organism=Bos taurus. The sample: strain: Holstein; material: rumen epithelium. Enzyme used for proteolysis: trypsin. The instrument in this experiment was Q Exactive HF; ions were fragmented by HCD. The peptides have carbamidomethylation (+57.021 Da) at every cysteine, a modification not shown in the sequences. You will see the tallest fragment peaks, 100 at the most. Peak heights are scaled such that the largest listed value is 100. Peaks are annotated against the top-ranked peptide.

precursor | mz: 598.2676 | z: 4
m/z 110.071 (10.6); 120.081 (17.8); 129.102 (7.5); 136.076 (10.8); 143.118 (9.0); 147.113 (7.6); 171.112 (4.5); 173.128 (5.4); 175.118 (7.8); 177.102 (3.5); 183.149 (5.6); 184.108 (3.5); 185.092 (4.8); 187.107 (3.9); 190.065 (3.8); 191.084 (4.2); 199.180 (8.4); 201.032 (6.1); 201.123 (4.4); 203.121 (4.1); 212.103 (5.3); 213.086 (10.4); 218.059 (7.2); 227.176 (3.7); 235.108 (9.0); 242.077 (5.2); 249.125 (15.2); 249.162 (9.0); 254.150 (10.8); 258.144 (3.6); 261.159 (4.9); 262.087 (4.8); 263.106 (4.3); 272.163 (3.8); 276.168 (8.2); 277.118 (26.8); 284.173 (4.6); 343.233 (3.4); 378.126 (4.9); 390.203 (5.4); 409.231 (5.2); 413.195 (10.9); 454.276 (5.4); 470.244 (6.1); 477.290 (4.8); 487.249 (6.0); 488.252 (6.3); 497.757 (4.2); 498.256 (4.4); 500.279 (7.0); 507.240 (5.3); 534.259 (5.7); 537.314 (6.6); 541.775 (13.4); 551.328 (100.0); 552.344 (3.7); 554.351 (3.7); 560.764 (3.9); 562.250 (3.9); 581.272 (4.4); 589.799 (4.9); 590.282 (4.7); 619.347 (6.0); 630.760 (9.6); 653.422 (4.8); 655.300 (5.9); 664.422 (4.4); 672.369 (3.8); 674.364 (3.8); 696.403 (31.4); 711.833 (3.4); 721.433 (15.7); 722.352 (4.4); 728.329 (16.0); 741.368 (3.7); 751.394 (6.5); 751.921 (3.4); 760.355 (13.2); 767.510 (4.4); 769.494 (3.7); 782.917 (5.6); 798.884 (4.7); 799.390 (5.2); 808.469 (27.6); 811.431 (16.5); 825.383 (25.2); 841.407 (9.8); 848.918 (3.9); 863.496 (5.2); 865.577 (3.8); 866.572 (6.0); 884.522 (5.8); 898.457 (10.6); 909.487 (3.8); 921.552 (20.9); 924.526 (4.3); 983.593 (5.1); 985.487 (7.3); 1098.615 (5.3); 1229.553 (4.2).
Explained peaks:
* 110.071 = Imm-H
* 120.081 = Imm-F
* 175.118 = y1
* 190.065 = a2
* 218.059 = b2
* 413.195 = y7²⁺
* 470.244 = y4
* 507.240 = y9²⁺
* 581.272 = y5-H2O
* 728.329 = y6
* 825.383 = y7
Leading candidate: GCDFDVFAHITNSTPEEHTGR
Reliability: 90%
Modifications: only the fixed ones
Chemical formula: C101H148N30O36S
Error: +0.8 ppm
Bonds covered: 6 of 20
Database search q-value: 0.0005
Order not shown by the fragments: G1-C2, D3-N12, S13-T14, H18-G20